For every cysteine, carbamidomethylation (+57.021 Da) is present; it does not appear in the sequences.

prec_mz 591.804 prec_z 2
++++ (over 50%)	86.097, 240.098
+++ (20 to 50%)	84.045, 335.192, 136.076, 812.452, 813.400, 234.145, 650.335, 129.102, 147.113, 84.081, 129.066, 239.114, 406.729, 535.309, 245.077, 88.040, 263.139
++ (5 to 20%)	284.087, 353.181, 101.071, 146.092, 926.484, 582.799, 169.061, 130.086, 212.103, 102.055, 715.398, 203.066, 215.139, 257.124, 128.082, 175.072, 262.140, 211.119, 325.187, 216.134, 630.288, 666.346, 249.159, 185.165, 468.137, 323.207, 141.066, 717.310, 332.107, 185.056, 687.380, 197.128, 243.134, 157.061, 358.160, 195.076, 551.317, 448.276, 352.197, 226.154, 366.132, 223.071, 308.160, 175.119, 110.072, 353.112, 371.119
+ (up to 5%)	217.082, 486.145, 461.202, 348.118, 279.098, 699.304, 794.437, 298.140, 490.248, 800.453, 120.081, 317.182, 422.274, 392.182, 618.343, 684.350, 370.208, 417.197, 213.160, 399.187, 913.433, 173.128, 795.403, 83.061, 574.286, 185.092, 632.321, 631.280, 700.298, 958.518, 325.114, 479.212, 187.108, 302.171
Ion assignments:
| m/z | ion |
|---|---|
| 147.113 | y1+ |
| 234.145 | y2+ |
| 335.192 | y3+ |
| 448.276 | y4+ |
| 535.309 | y5+ |
| 650.335 | y6+ |
| 813.400 | y7+ |
| 926.484 | y8+ |
| 257.124 | b2+ |
| 370.208 | b3+ |
| 129.102 | y1-H2O+ |
| 130.086 | y1-NH3+ |
| 216.134 | y2-H2O+ |
| 317.182 | y3-H2O+ |
| 632.321 | y6-H2O+ |
| 239.114 | b2-H2O+ |
| 240.098 | b2-NH3+ |
| 352.197 | b3-H2O+ |
| 353.181 | b3-NH3+ |
| 630.288 | b5-H2O+ |
| 101.071 | a1+ |
| 582.799 | precursor-H2O++ |
| 175.072 | DS-CO internal |
| 185.056 | DS-H2O internal |
| 197.128 | IT-H2O internal |
| 203.066 | DS internal |
| 215.139 | IT internal |
| 279.098 | YD internal |
| 302.171 | SIT internal |
| 348.118 | YDS-H2O internal |
| 366.132 | YDS internal |
| 392.182 | LYD internal |
| 417.197 | DSIT internal |
| 479.212 | LYDS internal |
| 84.045 | imm(Q-NH3) |
| 84.081 | imm(K-NH3) |
| 86.097 | imm(L/I) |
| 88.040 | imm(D) |
| 136.076 | imm(Y) |
Top hit: QQLYDSITSK, very high, 99%
Calculated mass: 1181.5928 Da
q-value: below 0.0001
Neutral mass: 1181.593 Da
Residues whose order the peaks leave open: none

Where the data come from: The sample comes from Glycine max. The sample: material: leaf; setting: growth chamber, vermiculite; time: 28 days after planting. Proteins were digested with trypsin. Instrument for these spectra: Q Exactive HF.